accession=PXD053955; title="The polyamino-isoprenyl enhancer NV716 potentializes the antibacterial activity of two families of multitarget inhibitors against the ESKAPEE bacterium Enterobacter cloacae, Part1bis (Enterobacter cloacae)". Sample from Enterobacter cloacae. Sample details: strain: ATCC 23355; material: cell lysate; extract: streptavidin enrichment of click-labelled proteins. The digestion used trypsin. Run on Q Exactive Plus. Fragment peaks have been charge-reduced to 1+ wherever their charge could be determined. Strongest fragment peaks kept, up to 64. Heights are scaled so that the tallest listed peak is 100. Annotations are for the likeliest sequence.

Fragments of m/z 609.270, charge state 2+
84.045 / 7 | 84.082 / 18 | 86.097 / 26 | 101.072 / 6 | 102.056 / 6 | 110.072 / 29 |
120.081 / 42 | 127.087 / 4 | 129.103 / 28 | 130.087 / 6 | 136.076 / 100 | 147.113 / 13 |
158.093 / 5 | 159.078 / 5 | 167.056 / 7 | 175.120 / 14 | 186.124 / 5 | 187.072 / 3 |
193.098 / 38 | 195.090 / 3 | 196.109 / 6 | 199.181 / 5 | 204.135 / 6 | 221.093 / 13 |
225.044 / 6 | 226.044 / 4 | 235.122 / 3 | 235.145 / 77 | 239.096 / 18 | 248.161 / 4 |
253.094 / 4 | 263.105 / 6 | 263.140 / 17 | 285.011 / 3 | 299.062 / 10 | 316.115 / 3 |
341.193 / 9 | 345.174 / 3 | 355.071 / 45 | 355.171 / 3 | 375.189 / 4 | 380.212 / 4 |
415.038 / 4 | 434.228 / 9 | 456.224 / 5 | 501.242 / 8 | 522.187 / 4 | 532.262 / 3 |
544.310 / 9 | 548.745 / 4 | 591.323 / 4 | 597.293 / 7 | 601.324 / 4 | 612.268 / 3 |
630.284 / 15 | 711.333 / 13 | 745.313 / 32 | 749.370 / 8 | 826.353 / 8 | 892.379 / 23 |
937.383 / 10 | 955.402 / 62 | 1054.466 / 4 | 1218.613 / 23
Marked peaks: y1 (147.11) | y2 (248.16) | y3 (434.23) | y4 (597.29) | y5 (711.33) | y6 (826.35) | y7 (955.40) | y8 (1054.47) | b2 (263.14) | y1-H2O (129.10) | y1-NH3 (130.09) | y7-H2O (937.38) | a2 (235.15) | int EDNY (522.19) | imm. E-H2O (84.05) | imm. K-NH3 (84.08) | imm. E (102.06) | imm. Y (136.08)
Top candidate: YVEDNYE[Carbamidomethyl]TK
Conf.: probable
Modifications: carbamidomethylation on E7
Molecular formula: C53H76N12O21
Theoretical neutral mass: 1216.5248 Da
Share of listed intensity explained: 45%
Bond coverage: 8 of 8
Protein: Acetate kinase (ackA, A0A7H8UET2)
Organism: Enterobacter cloacae
Residues whose order the peaks leave open: none